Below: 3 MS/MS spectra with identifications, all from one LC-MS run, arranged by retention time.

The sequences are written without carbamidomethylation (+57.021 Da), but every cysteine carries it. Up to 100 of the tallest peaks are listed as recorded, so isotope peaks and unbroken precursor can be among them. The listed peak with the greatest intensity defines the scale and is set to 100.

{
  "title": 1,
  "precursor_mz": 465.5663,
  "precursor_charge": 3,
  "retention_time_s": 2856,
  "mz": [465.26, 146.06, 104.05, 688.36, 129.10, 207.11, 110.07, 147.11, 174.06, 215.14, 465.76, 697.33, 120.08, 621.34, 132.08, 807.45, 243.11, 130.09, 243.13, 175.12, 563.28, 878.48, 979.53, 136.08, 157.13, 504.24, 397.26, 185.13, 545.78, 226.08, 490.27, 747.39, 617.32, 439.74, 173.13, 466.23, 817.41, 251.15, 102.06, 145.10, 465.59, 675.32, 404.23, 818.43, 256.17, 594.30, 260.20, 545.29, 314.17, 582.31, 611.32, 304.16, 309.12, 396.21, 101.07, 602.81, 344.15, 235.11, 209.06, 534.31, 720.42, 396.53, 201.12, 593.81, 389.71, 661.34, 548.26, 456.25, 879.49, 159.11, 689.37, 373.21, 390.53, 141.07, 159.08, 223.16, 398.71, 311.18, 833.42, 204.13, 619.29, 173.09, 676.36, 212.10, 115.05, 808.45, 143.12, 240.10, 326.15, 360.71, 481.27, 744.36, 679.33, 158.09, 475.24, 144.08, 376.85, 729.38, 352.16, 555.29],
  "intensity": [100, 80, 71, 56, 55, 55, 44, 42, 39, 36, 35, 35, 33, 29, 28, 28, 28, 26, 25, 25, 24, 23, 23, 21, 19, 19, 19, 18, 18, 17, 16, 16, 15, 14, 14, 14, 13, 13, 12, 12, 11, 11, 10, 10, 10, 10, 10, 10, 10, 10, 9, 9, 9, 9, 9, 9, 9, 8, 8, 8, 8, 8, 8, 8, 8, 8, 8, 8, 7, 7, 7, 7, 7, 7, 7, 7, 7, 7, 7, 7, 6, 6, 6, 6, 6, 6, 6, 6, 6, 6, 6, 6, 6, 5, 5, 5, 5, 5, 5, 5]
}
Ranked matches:
1. [Acetyl]-MNQTASVSHHIK, confident
Precursor error: -0.1 ppm
Cleavages seen: 10 of 11
Peak labels:
| m/z | ion |
|---|---|
| 147.11 | y1 +K |
| 260.20 | y2 +I |
| 397.26 | y3 +H |
| 534.31 | y4 +H |
| 621.34 | y5 +S |
| 311.18 | y5²⁺ |
| 720.42 | y6 +V |
| 360.71 | y6²⁺ |
| 807.45 | y7 +S |
| 404.23 | y7²⁺ |
| 878.48 | y8 +A |
| 439.74 | y8²⁺ |
| 979.53 | y9 +T |
| 490.27 | y9²⁺ |
| 611.32 | y11²⁺ +NQ |
| 174.06 | b1 +[Acetyl]-M |
| 129.10 | y1-H2O |
| 130.09 | y1-NH3 |
| 481.27 | y9-H2O²⁺ |
| 545.29 | y10-H2O²⁺ |
| 545.78 | y10-NH3²⁺ |
| 602.81 | y11-NH3²⁺ |
| 146.06 | a1 |
| 326.15 | internal NQT-H2O |
| 344.15 | internal NQT |
| 475.24 | internal SHHI |
| 101.07 | immonium Q |
| 104.05 | immonium M |
| 110.07 | immonium H |
| 808.45 | y7 isotope |
| 879.49 | y8 isotope |

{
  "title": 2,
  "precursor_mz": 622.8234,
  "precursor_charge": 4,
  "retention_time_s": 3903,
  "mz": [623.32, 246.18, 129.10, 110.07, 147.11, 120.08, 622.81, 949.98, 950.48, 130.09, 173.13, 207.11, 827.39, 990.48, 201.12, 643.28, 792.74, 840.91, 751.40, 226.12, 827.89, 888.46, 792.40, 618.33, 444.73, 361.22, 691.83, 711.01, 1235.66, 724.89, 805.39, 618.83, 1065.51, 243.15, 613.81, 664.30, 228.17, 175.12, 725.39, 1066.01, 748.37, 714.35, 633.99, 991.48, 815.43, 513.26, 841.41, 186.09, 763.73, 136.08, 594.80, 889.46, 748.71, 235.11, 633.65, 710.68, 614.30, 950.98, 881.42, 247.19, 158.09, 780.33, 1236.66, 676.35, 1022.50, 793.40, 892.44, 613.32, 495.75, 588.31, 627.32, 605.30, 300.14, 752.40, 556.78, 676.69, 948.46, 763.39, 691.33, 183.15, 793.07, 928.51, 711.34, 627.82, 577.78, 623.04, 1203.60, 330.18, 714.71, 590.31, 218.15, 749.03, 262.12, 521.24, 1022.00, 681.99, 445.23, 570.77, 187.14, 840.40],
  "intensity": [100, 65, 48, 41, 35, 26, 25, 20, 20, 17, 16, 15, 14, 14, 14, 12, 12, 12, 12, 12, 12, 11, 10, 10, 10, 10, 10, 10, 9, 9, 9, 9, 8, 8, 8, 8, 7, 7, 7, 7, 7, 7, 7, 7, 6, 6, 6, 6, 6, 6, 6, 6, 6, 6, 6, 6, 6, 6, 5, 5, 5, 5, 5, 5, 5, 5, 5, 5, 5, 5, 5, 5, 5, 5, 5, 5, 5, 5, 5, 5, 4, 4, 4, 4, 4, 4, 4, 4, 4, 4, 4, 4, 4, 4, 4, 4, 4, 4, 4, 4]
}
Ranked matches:
1. ISFNKPESHGGVPIHHYQVDVK, confident
Precursor error: -0.6 ppm
Cleavages seen: 13 of 21
Peak labels:
| m/z | ion |
|---|---|
| 147.11 | y1 +K |
| 246.18 | y2 +V |
| 751.40 | y6 |
| 888.46 | y7 +H |
| 444.73 | y7²⁺ |
| 513.26 | y8²⁺ +H |
| 1235.66 | y10 +PI |
| 618.33 | y10²⁺ |
| 724.89 | y13²⁺ +GGV |
| 949.98 | y17²⁺ |
| 633.65 | y17³⁺ |
| 676.35 | y18³⁺ +K |
| 714.35 | y19³⁺ +N |
| 763.39 | y20³⁺ +F |
| 792.40 | y21³⁺ +S |
| 201.12 | b2 +IS |
| 577.78 | b11²⁺ |
| 627.32 | b12²⁺ +V |
| 748.37 | b20³⁺ |
| 129.10 | y1-H2O |
| 130.09 | y1-NH3 |
| 228.17 | y2-H2O |
| 892.44 | y16-H2O²⁺ |
| 330.18 | b3-H2O |
| 173.13 | a2 |
| 207.11 | internal SF-CO |
| 235.11 | internal SF |
| 243.15 | internal NK |
| 262.12 | internal FN |
| 110.07 | immonium H |
| 120.08 | immonium F |
| 136.08 | immonium Y |
| 247.19 | y2 isotope |
| 445.23 | y7²⁺ isotope |
| 618.83 | y10²⁺ isotope |
| 627.82 | b12²⁺ isotope |
| 633.99 | y17³⁺ isotope |
| 676.69 | y18³⁺ isotope |
| 725.39 | y13²⁺ isotope |
| 748.71 | b20³⁺ isotope |
| 752.40 | y6 isotope |
| 763.73 | y20³⁺ isotope |
| 792.74 | y21³⁺ isotope |
| 793.07 | y21³⁺ 2nd isotope |
| 793.40 | y21³⁺ 3rd isotope |
| 889.46 | y7 isotope |
| 950.48 | y17²⁺ isotope |
| 950.98 | y17²⁺ 2nd isotope |
| 1236.66 | y10 isotope |

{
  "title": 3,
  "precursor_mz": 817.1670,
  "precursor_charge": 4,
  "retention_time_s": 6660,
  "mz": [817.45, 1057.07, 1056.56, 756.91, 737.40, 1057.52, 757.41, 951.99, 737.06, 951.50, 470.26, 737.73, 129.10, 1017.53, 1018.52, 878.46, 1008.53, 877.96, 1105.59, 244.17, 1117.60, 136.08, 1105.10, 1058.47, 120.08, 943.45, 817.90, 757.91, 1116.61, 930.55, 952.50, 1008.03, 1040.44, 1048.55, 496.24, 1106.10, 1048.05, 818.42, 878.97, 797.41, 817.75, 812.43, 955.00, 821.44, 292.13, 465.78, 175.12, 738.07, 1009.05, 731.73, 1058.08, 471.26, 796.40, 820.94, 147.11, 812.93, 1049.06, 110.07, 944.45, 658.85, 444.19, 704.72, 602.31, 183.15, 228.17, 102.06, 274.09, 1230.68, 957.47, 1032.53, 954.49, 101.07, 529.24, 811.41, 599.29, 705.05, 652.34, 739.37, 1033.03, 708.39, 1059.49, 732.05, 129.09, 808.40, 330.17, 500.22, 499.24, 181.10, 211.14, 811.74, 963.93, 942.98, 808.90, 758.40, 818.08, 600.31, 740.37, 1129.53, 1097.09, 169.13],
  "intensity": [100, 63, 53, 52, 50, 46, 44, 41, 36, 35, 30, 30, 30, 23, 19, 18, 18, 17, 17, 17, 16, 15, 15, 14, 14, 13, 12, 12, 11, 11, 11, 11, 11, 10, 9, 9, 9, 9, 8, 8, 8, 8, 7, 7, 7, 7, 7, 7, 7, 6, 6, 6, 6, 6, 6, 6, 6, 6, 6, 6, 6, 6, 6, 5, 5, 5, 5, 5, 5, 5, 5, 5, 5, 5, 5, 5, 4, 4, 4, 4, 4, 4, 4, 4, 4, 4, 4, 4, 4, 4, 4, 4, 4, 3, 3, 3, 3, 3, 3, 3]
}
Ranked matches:
1. VKLEDENDNPPIFNQPVIELSVSENNRR, confident
Precursor error: +0.4 ppm
Cleavages seen: 13 of 27
Peak labels:
| m/z | ion |
|---|---|
| 175.12 | y1 +R |
| 602.31 | y10²⁺ |
| 658.85 | y11²⁺ +I |
| 708.39 | y12²⁺ +V |
| 756.91 | y13²⁺ +P |
| 820.94 | y14²⁺ +Q |
| 877.96 | y15²⁺ +N |
| 951.50 | y16²⁺ +F |
| 1008.03 | y17²⁺ +I |
| 1056.56 | y18²⁺ +P |
| 704.72 | y18³⁺ |
| 1105.10 | y19²⁺ +P |
| 737.06 | y19³⁺ |
| 228.17 | b2 +VK |
| 943.45 | b8 |
| 529.24 | b9²⁺ +N |
| 812.43 | y14-NH3²⁺ |
| 942.98 | y16-NH3²⁺ |
| 1048.05 | y18-NH3²⁺ |
| 211.14 | b2-NH3 |
| 1040.44 | b9-NH3 |
| 330.17 | internal ELS |
| 101.07 | immonium Q |
| 102.06 | immonium E |
| 120.08 | immonium F |
| 705.05 | y18³⁺ isotope |
| 737.40 | y19³⁺ isotope |
| 737.73 | y19³⁺ 2nd isotope |
| 738.07 | y19³⁺ 3rd isotope |
| 757.41 | y13²⁺ isotope |
| 757.91 | y13²⁺ 2nd isotope |
| 812.93 | y14-NH3²⁺ isotope |
| 821.44 | y14²⁺ isotope |
| 878.46 | y15²⁺ isotope |
| 878.97 | y15²⁺ 2nd isotope |
| 944.45 | b8 isotope |
| 951.99 | y16²⁺ isotope |
| 952.50 | y16²⁺ 2nd isotope |
| 1008.53 | y17²⁺ isotope |
| 1048.55 | y18-NH3²⁺ isotope |
| 1057.07 | y18²⁺ isotope |

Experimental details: Organism(s): Mus musculus. Label-free quantitative proteomics of integral membrane fractions from brain and other organs of adult wild-type mice, used to compare the abundance of calcium transport systems (PMCA, NCX, SERCA) across tissues. There is one run per tissue. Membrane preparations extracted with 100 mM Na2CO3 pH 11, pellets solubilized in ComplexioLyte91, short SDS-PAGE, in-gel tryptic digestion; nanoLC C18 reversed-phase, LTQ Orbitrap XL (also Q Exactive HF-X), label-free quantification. Conditions of this sample: genotype: wild type; material: forebrain; extract: integral membrane fraction (carbonate-extracted); time: adult. Digestion of the proteins employed trypsin.